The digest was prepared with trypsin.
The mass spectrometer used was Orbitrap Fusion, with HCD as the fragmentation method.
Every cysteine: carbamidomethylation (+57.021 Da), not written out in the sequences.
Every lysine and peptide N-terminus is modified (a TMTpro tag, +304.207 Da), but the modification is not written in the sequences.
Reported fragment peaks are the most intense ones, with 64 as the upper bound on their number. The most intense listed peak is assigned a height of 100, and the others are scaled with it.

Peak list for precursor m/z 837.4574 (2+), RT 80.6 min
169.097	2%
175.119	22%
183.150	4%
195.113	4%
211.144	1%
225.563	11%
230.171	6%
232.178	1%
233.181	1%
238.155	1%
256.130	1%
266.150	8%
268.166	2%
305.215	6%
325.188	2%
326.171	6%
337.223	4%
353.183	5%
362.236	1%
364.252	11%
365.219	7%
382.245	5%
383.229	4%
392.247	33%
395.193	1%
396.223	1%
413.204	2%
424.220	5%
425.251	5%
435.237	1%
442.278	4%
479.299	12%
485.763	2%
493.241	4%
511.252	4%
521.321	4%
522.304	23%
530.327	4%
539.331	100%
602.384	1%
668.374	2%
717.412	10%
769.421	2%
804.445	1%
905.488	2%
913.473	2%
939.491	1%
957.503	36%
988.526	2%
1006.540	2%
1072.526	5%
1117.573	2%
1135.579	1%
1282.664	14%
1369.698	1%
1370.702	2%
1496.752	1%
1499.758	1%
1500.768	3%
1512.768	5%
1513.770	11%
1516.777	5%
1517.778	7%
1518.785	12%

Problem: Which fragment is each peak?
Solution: [(175.119, "y1"), (442.278, "y4"), (539.331, "y5"), (668.374, "y6"), (769.421, "y7"), (957.503, "y9"), (1072.526, "y10"), (1282.664, "y12"), (392.247, "b1"), (602.384, "b3"), (717.412, "b4"), (804.445, "b5"), (905.488, "b6"), (1006.540, "b7"), (1135.579, "b8"), (425.251, "y4-NH3"), (522.304, "y5-NH3"), (939.491, "y9-H2O"), (988.526, "b7-H2O"), (1117.573, "b8-H2O"), (364.252, "a1"), (169.097, "int PA"), (183.150, "int PL-CO"), (195.113, "int PP"), (211.144, "int PL"), (266.150, "int PPA"), (268.166, "int PAV"), (326.171, "int PLD"), (365.219, "int PPAV"), (395.193, "int EPPA"), (413.204, "int PLDS"), (305.215, "cleaved tag")]

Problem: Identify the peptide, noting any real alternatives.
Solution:
- SPLDSTTEPPAVR: near certain